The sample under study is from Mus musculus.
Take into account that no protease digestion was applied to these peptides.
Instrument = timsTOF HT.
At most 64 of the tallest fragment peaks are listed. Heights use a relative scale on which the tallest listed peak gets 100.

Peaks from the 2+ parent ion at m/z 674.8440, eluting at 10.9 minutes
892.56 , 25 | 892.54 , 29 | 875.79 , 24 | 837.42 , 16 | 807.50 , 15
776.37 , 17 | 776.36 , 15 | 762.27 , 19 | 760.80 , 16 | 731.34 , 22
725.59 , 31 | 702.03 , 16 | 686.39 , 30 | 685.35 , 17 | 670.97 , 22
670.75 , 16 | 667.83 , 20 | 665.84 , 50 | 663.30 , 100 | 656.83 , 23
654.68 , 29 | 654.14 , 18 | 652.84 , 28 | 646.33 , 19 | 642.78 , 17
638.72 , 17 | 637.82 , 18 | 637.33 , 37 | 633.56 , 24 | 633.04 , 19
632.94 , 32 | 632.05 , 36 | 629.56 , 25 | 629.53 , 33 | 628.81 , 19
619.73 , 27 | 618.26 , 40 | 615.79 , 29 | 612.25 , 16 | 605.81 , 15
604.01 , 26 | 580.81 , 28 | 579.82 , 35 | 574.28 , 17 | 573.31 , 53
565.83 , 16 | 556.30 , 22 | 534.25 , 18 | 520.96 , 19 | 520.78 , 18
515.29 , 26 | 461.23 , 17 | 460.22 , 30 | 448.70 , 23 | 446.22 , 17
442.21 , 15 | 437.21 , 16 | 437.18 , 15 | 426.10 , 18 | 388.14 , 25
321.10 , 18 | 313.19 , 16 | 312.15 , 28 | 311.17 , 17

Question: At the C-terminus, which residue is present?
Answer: Residue: glycine (G).

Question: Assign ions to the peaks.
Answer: 534.25 y5, 663.30 y6, 776.37 y7, 460.22 b4, 573.31 b5, 686.39 b6, 579.82 b10++, 637.33 b11++, 388.14 y4-H2O, 311.17 b3-H2O, 312.15 b3-NH3, 442.21 b4-H2O, 520.78 b9-NH3++, 628.81 b11-NH3++, 665.84 p-H2O++

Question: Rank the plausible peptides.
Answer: KAEMIIEKNTDG - confident

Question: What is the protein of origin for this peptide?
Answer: Retinoid-inducible serine carboxypeptidase (Scpep1, Q920A5), residues 255 to 266.

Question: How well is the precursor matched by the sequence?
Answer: The m/z should be 674.8425 in theory, so the error is +2.2 ppm.

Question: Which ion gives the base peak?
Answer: The signal at m/z 663.30 corresponds to y6, namely the last 6 residues (EKNTDG), charge 1+.

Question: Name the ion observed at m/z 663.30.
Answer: Peak m/z 663.30 -> y6: the last 6 residues (EKNTDG), charge 1+.